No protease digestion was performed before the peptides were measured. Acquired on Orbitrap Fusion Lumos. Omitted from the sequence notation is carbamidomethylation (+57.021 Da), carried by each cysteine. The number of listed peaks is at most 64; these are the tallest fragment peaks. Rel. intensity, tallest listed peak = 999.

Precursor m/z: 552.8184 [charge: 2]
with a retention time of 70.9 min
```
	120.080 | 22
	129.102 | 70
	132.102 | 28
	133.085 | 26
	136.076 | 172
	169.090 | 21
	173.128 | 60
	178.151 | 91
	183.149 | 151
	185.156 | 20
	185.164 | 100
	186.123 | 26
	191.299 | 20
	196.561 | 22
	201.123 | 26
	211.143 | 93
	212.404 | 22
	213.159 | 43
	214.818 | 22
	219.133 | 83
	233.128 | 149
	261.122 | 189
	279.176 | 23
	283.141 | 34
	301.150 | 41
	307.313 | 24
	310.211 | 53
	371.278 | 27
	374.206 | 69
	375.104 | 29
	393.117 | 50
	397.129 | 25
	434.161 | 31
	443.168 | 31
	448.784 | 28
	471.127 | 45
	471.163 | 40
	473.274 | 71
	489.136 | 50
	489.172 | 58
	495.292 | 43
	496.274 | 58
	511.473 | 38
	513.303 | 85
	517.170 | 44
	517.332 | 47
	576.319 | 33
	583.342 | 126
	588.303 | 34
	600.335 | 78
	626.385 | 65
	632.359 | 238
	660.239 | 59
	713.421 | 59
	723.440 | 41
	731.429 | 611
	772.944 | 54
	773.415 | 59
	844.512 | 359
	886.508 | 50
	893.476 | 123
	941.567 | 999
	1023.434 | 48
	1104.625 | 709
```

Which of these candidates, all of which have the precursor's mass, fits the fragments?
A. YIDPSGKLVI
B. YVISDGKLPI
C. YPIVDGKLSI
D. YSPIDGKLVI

Candidate C. Matching the b and y ions to the spectrum gives 2 for A, 2 for B, 13 for C and 2 for D.

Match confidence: 0.99
Matched peaks:
| m/z | ion |
|---|---|
| 132.102 | y1 |
| 219.133 | y2 |
| 517.332 | y5 |
| 632.359 | y6 |
| 731.429 | y7 |
| 844.512 | y8 |
| 941.567 | y9 |
| 261.122 | b2 |
| 374.206 | b3 |
| 473.274 | b4 |
| 588.303 | b5 |
| 773.415 | b7 |
| 886.508 | b8 |
| 201.123 | y2-H2O |
| 713.421 | y7-H2O |
| 233.128 | a2 |
| 1104.625 | p |
| 183.149 | int PI-CO |
| 185.164 | int IV-CO |
| 186.123 | int GK |
| 211.143 | int PI |
| 213.159 | int IV |
| 301.150 | int DGK |
| 310.211 | int PIV |
| 136.076 | imm(Y) |